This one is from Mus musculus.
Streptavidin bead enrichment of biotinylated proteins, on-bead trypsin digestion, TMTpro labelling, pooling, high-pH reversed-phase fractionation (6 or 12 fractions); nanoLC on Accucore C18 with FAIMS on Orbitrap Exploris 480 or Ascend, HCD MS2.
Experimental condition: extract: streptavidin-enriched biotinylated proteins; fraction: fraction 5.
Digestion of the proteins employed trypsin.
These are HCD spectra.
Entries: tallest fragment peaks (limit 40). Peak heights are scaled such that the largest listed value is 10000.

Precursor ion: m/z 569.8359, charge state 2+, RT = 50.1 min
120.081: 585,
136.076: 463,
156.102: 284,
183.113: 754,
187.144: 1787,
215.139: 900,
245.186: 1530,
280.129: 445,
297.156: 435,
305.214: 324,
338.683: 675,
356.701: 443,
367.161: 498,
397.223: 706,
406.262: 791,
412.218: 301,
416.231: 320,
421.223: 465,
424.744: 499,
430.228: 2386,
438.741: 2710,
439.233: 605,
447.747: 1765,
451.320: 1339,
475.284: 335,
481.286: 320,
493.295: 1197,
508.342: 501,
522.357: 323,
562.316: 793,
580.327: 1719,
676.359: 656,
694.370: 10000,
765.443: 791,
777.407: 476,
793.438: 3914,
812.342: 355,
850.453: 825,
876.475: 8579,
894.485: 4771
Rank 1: (tmtpro)-TSSNVTII (high, 99%)
Formula: C43[13C]7H88N10[15N]2O17
Calculated monoisotopic mass: 1137.6566 Da
Error: +0.6 ppm
Annotated peaks: 694.370 is b_4 | 876.475 is b_6-H2O | 894.485 is b_6 | 793.438 is b_5 | 187.144 is int. TI-CO | 580.327 is b_3 | 245.186 is y_2 | 493.295 is b_2 | 215.139 is int. TI | 562.316 is b_3-H2O | 406.262 is b_1 | 765.443 is a_5 | 676.359 is b_4-H2O | 475.284 is b_2-H2O | 305.214 is cleaved tag